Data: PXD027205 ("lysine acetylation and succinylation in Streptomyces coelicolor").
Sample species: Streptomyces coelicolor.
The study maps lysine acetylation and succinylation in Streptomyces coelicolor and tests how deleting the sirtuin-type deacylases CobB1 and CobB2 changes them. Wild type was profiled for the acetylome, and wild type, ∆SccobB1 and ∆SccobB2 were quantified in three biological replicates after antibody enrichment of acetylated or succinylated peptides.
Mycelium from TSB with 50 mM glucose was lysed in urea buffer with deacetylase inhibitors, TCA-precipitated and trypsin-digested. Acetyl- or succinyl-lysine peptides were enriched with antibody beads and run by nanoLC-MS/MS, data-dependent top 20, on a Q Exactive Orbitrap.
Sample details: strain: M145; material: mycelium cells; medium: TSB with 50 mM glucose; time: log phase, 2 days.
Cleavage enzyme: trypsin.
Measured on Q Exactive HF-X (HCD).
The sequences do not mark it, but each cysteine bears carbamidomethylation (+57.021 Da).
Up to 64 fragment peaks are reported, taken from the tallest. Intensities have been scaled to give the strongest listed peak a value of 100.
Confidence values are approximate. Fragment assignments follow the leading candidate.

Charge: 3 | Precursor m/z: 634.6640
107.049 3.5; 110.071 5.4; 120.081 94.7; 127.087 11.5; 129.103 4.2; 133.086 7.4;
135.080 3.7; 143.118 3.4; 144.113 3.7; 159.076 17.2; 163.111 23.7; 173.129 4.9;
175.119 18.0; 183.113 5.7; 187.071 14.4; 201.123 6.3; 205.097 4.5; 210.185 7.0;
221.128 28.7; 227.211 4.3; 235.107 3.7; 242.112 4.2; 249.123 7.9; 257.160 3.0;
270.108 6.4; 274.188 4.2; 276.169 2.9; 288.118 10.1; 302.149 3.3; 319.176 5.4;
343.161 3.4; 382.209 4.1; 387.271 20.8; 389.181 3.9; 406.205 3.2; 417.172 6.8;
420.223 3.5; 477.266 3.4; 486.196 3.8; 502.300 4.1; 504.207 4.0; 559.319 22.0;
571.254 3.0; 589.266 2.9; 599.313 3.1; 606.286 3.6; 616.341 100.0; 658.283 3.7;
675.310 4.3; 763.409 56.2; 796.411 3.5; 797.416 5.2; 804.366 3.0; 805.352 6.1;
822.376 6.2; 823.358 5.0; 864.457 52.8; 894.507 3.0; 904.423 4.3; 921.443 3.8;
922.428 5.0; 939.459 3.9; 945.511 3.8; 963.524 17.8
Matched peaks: 175.119 (y1 +R), 274.188 (y2 +V), 387.271 (y3 +L), 502.300 (y4 +D), 559.319 (y5 +G), 616.341 (y6 +G), 763.409 (y7 +F), 382.209 (y7²⁺), 864.457 (y8 +T), 963.524 (y9 +V), 187.071 (b2 +DA), 288.118 (b3 +T), 606.286 (b5 +FK[Carbamyl]), 939.459 (b8 +SFV), 257.160 (y2-NH3), 599.313 (y6-NH3), 945.511 (y9-H2O), 270.108 (b3-H2O), 417.172 (b4-H2O), 589.266 (b5-NH3), 675.310 (b6-H2O), 822.376 (b7-H2O), 823.358 (b7-NH3), 921.443 (b8-H2O), 922.428 (b8-NH3), 159.076 (a2), 173.129 (VT-CO internal), 183.113 (VT-H2O internal), 201.123 (VT internal), 205.097 (FG internal), 221.128 (TF-CO internal), 235.107 (SF internal), 249.123 (TF internal), 319.176 (FK[Carbamyl] internal), 343.161 (GGDL internal), 406.205 (FK[Carbamyl]S internal), 420.223 (TFK[Carbamyl] internal), 120.081 (F immonium)
Top hit: DATFK[Carbamyl]SFVVTFGGDLVR
Probability correct: 0.90
Lower-ranked matches: none
Mods: carbamylation on K5; Chemical formula: C87H132N22O26; Precursor error: +1.0 ppm; Intensity explained: 81%; Bond coverage: 12 of 16; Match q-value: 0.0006; Measured neutral mass: 1900.970 Da; Order taken from the database: D1-A2, F4-K5, S6-V8